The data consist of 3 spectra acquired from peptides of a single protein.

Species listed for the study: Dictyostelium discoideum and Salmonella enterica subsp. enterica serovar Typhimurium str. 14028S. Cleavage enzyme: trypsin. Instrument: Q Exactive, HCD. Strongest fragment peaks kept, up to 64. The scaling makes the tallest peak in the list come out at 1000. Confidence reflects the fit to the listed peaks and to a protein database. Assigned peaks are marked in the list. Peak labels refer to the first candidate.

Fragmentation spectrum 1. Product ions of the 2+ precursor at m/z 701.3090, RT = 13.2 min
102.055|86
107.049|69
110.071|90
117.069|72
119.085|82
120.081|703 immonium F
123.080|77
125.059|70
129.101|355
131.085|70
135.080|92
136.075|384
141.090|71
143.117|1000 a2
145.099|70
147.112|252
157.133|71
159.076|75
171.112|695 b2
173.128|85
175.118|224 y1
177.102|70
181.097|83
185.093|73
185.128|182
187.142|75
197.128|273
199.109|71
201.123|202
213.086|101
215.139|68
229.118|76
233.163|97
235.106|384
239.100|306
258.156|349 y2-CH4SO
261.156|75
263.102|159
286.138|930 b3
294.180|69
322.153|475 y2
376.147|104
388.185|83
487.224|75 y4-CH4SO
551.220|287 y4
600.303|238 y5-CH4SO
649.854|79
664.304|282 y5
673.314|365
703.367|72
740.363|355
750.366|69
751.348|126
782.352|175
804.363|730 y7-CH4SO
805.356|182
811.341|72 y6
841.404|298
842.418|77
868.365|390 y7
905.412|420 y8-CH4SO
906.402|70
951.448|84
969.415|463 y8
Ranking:
1. GLDFTGM[Oxidation]INDM[Oxidation]R [99%]

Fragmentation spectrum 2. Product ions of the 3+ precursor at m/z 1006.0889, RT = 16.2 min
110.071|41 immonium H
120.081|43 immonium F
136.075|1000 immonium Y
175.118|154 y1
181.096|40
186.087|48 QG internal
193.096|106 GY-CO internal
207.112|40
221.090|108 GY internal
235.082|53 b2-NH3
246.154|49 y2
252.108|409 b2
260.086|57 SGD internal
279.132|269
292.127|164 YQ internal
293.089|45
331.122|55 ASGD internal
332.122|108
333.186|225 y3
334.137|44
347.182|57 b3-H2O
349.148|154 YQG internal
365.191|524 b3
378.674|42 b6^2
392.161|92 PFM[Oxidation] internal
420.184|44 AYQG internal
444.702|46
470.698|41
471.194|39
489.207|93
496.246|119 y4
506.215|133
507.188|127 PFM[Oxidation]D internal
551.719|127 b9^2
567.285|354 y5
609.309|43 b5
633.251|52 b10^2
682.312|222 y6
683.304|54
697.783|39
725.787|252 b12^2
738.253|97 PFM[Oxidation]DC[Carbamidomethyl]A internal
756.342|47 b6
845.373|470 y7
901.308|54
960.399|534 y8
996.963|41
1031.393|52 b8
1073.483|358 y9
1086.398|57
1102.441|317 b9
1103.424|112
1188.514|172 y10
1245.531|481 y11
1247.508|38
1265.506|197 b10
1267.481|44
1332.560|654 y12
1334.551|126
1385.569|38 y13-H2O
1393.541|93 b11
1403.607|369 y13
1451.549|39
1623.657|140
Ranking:
1. NHIPFM[Oxidation]DC[Carbamidomethyl]AYQGYASGDLDYDAYSAR [99%]

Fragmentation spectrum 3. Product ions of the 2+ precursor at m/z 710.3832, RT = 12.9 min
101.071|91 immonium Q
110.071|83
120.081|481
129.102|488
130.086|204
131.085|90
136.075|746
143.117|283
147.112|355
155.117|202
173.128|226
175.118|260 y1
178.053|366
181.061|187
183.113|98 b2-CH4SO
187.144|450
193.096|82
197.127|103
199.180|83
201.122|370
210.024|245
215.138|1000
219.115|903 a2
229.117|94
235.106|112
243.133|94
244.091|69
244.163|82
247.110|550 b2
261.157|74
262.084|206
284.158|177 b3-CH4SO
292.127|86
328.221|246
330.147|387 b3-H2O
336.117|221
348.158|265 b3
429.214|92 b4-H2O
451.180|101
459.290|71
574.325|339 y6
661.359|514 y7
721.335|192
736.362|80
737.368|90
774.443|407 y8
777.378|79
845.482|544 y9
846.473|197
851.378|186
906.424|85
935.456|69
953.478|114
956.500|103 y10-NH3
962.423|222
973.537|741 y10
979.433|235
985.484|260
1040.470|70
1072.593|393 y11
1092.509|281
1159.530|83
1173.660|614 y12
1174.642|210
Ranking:
1. M[Oxidation]VTVQALSGTGALR [99%]

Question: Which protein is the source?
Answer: Aspartate aminotransferase, cytoplasmic (aatB, Q54SF7, Dictyostelium discoideum).

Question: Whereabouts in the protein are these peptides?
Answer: MVTVQALSGTGALR (131-144), GLDFTGMINDMR (193-204), NHIPFMDCAYQGYASGDLDYDAYSAR (242-267).

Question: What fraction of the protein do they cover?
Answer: The coverage comes to 52 of 438 residues, or 12%.